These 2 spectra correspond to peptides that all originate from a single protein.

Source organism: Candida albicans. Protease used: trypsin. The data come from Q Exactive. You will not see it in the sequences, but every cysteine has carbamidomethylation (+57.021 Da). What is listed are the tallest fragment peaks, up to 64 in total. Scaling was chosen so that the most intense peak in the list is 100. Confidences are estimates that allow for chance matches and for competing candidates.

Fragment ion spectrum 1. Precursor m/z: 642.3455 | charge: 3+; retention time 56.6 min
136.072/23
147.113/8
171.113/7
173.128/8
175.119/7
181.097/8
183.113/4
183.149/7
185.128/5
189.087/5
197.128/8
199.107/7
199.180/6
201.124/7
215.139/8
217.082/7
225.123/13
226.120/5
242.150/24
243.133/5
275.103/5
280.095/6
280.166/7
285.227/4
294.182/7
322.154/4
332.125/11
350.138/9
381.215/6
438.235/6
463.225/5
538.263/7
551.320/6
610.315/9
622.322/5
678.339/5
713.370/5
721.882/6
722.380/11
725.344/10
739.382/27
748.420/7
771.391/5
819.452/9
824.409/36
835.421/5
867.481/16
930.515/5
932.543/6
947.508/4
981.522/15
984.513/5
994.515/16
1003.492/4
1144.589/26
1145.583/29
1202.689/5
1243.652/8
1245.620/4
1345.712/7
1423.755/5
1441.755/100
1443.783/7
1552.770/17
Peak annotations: 147.113 y1; 294.182 y2; 381.215 y3; 438.235 y4; 551.320 y5; 739.382 y7; 867.481 y8; 981.522 y9; 1144.589 y10; 1441.755 y13; 242.150 b2; 1423.755 y13-H2O; 225.123 b2-NH3; 171.113 int LG; 173.128 int TV-CO; 181.097 int PT-H2O; 183.113 int TV-H2O; 199.107 int PT; 201.124 int TV; 215.139 int LE-CO; 243.133 int LE; 1145.583 y10 13C
Leading candidate: IQLEPTVYNKGMLGSFK
Assignment confidence: secure

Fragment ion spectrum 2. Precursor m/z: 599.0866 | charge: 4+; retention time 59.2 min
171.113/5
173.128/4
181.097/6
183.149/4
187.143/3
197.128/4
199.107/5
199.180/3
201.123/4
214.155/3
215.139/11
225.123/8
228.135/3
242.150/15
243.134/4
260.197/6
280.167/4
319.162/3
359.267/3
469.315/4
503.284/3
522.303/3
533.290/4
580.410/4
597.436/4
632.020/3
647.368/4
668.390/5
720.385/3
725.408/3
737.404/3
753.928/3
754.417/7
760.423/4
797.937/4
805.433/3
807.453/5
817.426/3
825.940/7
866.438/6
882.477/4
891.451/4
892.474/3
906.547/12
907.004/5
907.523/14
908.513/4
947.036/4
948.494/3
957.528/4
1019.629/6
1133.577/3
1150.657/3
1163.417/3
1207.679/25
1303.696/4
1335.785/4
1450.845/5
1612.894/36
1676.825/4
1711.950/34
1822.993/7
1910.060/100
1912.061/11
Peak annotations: 260.197 y2; 359.267 y3; 906.547 y8; 1019.629 y9; 1150.657 y10; 1207.679 y11; 1335.785 y12; 668.390 y12(2+); 725.408 y13(2+); 1612.894 y14; 1711.950 y15; 907.004 y16(2+); 1910.060 y17; 242.150 b2; 469.315 y4-H2O; 797.937 y14-H2O(2+); 947.036 y17-NH3(2+); 225.123 b2-NH3; 214.155 a2; 171.113 int LG; 173.128 int TV-CO; 181.097 int PT-H2O; 199.107 int PT; 201.123 int TV; 215.139 int LE-CO; 228.135 int QV; 243.134 int LE
Leading candidate: IQLEPTVYNKGMLGSFKQVIK
Assignment confidence: secure

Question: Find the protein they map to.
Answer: Mitochondrial thiamine pyrophosphate carrier 1 (MIR1, Q5AP79).

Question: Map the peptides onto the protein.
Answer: IQLEPTVYNKGMLGSFK (45-61), IQLEPTVYNKGMLGSFKQVIK (45-65).

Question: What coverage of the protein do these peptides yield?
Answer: 21/307 residues (7%).